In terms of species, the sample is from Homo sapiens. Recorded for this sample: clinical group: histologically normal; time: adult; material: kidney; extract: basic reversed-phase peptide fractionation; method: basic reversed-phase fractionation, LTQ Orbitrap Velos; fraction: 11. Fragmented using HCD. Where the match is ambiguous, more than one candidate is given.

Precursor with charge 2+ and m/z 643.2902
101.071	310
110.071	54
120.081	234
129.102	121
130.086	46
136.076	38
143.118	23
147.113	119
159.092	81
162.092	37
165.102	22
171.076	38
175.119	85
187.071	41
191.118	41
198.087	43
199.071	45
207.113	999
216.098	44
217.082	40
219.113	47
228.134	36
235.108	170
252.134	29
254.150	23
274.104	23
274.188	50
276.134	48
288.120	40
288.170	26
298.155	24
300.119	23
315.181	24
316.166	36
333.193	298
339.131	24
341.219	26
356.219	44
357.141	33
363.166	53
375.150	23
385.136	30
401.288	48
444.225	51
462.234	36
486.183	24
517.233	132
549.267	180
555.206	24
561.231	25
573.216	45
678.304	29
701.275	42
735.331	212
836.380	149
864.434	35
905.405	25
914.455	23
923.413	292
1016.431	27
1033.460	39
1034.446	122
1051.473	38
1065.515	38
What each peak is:
y1+ +K 147.113
y2+ +W 333.193
y3+ +E 462.234
y4+ +S 549.267
y5+ +E 678.304
y6+ +G 735.331
y7+ +T 836.380
y8+ +S 923.413
y9+ +Q 1051.473
b2+ +SF 235.108
b3+ +Q 363.166
y1-H2O+ 129.102
y1-NH3+ 130.086
y2-H2O+ 315.181
y2-NH3+ 316.166
y3-H2O+ 444.225
y8-H2O+ 905.405
y9-H2O+ 1033.460
y9-NH3+ 1034.446
y9-H2O++ 517.233
a2+ 207.113
int(GE) 187.071
int(QS-H2O) 198.087
int(ES-H2O) 199.071
int(QS) 216.098
int(ES) 217.082
int(GES) 274.104
int(FQ) 276.134
int(TGE) 288.120
int(STGE) 375.150
imm(Q) 101.071
imm(F) 120.081
imm(W) 159.092
Sequence: SFQSTGESEWK (almost certain)
Modified residues: none
Calculated monoisotopic mass: 1284.5622 Da
Mass error: +2.8 ppm
Intensity explained: 79%
Bonds covered: 9 of 10
Protein's organism: Homo sapiens
Precursor neutral mass: 1284.566 Da
Residues whose order the peaks leave open: S1-F2